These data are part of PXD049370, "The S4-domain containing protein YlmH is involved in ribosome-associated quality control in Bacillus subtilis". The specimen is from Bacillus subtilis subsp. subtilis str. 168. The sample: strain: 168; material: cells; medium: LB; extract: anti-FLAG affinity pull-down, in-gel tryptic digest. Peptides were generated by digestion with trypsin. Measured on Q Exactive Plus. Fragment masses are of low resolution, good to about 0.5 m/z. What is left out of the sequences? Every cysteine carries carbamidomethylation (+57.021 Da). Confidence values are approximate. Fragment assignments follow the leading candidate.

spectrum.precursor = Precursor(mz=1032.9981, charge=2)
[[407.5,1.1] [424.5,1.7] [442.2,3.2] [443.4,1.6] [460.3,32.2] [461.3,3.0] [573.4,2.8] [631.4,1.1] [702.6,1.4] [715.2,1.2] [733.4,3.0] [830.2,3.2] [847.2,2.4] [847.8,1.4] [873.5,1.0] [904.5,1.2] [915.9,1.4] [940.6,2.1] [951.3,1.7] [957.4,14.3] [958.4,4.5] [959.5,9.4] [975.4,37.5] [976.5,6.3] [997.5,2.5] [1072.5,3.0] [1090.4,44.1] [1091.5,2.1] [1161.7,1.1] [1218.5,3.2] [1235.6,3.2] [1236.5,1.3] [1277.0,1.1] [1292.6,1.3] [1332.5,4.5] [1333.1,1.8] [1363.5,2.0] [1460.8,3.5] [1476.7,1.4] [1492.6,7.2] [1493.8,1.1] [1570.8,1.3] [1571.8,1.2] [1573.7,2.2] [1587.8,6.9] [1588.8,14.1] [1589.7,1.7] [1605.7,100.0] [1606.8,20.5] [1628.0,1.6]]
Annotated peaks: 460.3 (y4) | 573.4 (y5 +I) | 830.2 (y7 +QE) | 1090.4 (y9 +PY) | 1332.5 (y12 +NGA) | 1460.8 (y13 +Q) | 1573.7 (y14 +L) | 733.4 (b7) | 975.4 (b10 +NGA) | 1072.5 (b11 +P) | 1235.6 (b12 +Y) | 1363.5 (b13 +Q) | 1492.6 (b14 +E) | 1605.7 (b15 +I) | 442.2 (y4-H2O) | 957.4 (b10-H2O) | 1587.8 (b15-H2O) | 1588.8 (b15-NH3) | 461.3 (y4 13C) | 976.5 (b10 13C) | 1091.5 (y9 13C) | 1236.5 (b12 13C) | 1493.8 (b14 13C) | 1589.7 (b15-NH3 13C) | 1606.8 (b15 13C)
Match: VYGTALQNGAPYQEIPQSE (confidence 99%)
Mods: none | Chemical formula: C91H137N23O32 | Theoretical neutral mass: 2063.9800 Da | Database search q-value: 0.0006 | Source protein: 23S rRNA (guanosine(2553)-2'-O)-methyltransferase RlmP (rlmP, P94538) | Protein positions: 179-197 | Precursor neutral mass: 2063.982 Da | Order taken from the database: V1-A5, N8-A10, P16-E19